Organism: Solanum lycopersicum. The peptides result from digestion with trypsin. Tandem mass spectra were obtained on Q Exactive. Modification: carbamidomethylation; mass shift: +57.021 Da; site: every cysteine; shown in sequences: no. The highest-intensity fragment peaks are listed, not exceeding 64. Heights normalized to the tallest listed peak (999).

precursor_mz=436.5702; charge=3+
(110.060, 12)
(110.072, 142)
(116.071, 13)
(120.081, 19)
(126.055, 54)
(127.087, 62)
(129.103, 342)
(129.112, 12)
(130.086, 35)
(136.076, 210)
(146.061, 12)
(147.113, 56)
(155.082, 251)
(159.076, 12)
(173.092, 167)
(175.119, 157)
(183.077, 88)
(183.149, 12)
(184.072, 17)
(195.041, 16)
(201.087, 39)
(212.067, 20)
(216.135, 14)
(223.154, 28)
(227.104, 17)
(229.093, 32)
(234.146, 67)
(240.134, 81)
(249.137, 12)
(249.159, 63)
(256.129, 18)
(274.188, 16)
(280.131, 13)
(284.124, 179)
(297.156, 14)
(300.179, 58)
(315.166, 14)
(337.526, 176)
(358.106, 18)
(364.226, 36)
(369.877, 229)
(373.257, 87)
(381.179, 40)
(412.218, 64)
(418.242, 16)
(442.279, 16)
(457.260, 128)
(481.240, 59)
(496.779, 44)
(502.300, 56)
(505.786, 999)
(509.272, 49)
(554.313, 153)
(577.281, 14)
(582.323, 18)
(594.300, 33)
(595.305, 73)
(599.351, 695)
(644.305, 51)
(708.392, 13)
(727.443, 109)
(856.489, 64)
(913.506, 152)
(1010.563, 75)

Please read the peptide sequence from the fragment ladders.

A precursor at m/z 436.5702 with charge 3+ means a neutral mass of 1306.689 Da.

y ladder from the C-terminus, baseline water + proton = 19.018:
y1 175.119: +156.101 = R
y2 274.188: +99.069 = V
y3 373.257: +99.069 = V
y4 502.300: +129.043 = E
y5 599.351: +97.051 = P
y6 727.443: +128.092 = K
y7 856.489: +129.046 = E
y8 913.506: +57.017 = G
y9 1010.563: +97.057 = P
Intact peptide (MH+) less the final y ion: 297.13 = an unread stretch

From these steps alone: {297.13}PGEKPEVVR.

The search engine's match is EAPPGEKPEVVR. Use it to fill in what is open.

EAP weighs 297.132, for the gap of 297.13.
The peptide's calculated mass is 1306.688 Da.

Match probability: 99%
Marked peaks:
127.087: internal PG-28
129.112: imm. R
155.082: internal PG
173.092: a2
175.119: y1
183.077: b2-18
201.087: b2
227.104: internal PE
274.188: y2
280.131: b3-18
284.124: internal PGE
297.156: internal GEK-18
300.179: y5^2
315.166: internal GEK
337.526: y9^3
364.226: y6^2
369.877: y10^3
373.257: y3
381.179: internal PPGE
412.218: internal PGEK
457.260: y8^2
496.779: y9-18^2
502.300: y4
505.786: y9^2
509.272: internal PPGEK
554.313: y10^2
582.323: y5-17
599.351: y5
727.443: y6
856.489: y7
913.506: y8
1010.563: y9